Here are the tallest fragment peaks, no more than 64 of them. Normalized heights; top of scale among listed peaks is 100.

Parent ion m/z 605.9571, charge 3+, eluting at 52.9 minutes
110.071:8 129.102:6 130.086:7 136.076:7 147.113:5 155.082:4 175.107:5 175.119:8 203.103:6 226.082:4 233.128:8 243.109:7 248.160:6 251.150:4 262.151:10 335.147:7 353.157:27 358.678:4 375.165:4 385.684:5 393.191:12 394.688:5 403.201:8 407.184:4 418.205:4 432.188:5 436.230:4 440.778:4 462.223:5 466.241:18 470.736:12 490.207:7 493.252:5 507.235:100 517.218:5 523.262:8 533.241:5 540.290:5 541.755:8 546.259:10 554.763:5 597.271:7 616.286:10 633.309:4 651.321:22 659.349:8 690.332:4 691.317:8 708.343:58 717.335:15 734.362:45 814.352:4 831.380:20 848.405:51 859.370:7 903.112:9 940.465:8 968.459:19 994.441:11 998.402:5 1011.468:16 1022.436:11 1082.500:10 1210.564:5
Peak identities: y1 at 175.12 | y2 at 262.15 | y3 at 393.19 | y4 at 507.24 | y6 at 734.36 | y7 at 848.41 | y8 at 1011.47 | y9^2 at 554.76 | b3 at 353.16 | b4 at 466.24 | b5 at 523.26 | b6 at 651.32 | b7 at 708.34 | b8^2 at 403.20 | b9 at 968.46 | b10 at 1082.50 | b10^2 at 541.76 | b11 at 1210.56 | y4-17 at 490.21 | y6-17 at 717.34 | y6-18^2 at 358.68 | y7-17 at 831.38 | y8-17 at 994.44 | b3-18 at 335.15 | b6-18 at 633.31 | b7-18 at 690.33 | b7-17 at 691.32 | b8-17^2 at 394.69 | b10-17^2 at 533.24 | b11-17^2 at 597.27 | a9 at 940.47 | internal GP at 155.08 | internal NQ at 243.11 | internal HI at 251.15 | internal PYN at 375.17 | internal GPYN at 432.19 | internal QHIG at 436.23 | immonium H at 110.07 | immonium Y at 136.08
Proposed peptides:
* SQHIGQGPYNQVNMSR - 0.99
PTMs: none | Formula: C75H118N26O25S | Error: +0.7 ppm | Backbone bonds with an ion: 13 of 15 | Protein: Suppressor protein MPT5 (MPT5, P39016) | Location: 820-835 | Organism: Saccharomyces cerevisiae | Stretches of unproven order: S1-H3

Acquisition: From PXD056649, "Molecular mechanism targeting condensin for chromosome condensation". Species sampled: Saccharomyces cerevisiae. The protease here was trypsin. Instrument: Orbitrap Fusion Lumos.